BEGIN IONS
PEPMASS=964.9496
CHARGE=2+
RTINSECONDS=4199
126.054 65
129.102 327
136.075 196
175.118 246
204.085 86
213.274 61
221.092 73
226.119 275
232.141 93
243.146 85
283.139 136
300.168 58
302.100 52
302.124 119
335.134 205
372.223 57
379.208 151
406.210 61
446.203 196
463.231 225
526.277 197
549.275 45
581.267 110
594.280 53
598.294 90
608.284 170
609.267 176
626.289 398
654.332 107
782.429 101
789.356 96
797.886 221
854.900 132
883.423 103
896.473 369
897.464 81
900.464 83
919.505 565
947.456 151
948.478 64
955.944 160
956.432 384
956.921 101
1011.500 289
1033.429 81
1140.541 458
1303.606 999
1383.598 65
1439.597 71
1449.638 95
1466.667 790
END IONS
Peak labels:
imm Y 136.075
y1 175.118
b2 221.092
y2 232.141
internal-NK 243.146
internal-GNK 300.168
b3 335.134
y3 379.208
internal-NKY 406.210
b4-NH3 446.203
b4 463.231
y4 526.277
a5 598.294
b5-H2O 608.284
b5-NH3 609.267
b5 626.289
y5 654.332
y6 782.429
b6 789.356
y12 2+ 797.886
y13 2+ 854.900
y14 2+ 883.423
y7 896.473
precursor-H2O 2+ 955.944
precursor-NH3 2+ 956.432
y8 1011.500
b8 1033.429
y9 1140.541
y10 1303.606
y11-NH3 1449.638
y11 1466.667
Peptide candidates:
* YGNKYYEDNKQFFGR (0.99)
Chemical formula: C89H121N23O26
Calculated mass: 1927.8853 Da
Precursor mass error: -0.3 ppm
Bond coverage: 14 of 14
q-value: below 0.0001
From protein: NADH dehydrogenase [ubiquinone] 1 alpha subcomplex subunit 12 (Ndufa12, Q7TMF3)
Position in protein: 44-58
Order not fixed by the main ion series: none

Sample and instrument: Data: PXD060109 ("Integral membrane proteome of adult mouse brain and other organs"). The sample under study is from Mus musculus. Recorded for this sample: genotype: wild type; material: heart; extract: integral membrane fraction (carbonate-extracted); time: adult. Protease used: trypsin.